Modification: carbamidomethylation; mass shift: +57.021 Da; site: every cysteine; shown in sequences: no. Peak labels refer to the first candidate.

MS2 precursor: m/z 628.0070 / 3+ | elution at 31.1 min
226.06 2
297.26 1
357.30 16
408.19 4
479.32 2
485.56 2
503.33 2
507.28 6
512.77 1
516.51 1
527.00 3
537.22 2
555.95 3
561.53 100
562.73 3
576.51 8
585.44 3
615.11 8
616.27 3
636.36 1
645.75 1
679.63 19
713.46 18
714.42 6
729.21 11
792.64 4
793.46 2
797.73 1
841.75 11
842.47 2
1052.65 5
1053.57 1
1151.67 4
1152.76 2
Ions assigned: 503.33 (y5) | 713.46 (y7 +PL) | 357.30 (y7 2+) | 537.22 (y10 2+ +PYV) | 615.11 (y11 2+ +R) | 679.63 (y12 2+ +E) | 729.21 (y13 2+ +V) | 841.75 (y15 2+ +PQ) | 561.53 (y15 3+) | 585.44 (b10 2+) | 408.19 (b4-H2O) | 507.28 (b5-H2O) | 1052.65 (b9-H2O) | 527.00 (b9-H2O 2+) | 1151.67 (b10-H2O) | 576.51 (b10-H2O 2+) | 714.42 (y7 iso1) | 1152.76 (b10-H2O iso1)
Possible peptides:
- EAPQVERPYVPLGEVAK, firm
Modifications: none; Formula: C85H136N22O26; Error: -0.2 ppm; Cleavages seen: 7 of 16; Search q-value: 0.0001; Species: Trypanosoma brucei; Residues whose order the peaks leave open: E1-A2, P3-Q4, P8-V10, P11-L12, G13-K17

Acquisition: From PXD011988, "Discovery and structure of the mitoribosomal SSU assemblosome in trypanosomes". Sample origin: Trypanosoma brucei brucei TREU927. Affinity-purified small subunit assembly intermediate of the Trypanosoma brucei mitochondrial ribosome was analysed by LC-MS/MS to inventory mitoribosomal proteins and maturation factors. The inventory supported a cryo-EM structure. No comparison groups are designed. The sample: strain: TREU927; material: affinity-purified mitoribosomal small subunit assembly intermediate. The sample was digested using trypsin. Instrument = LTQ Orbitrap Elite. Fragment tolerance: 0.5 m/z.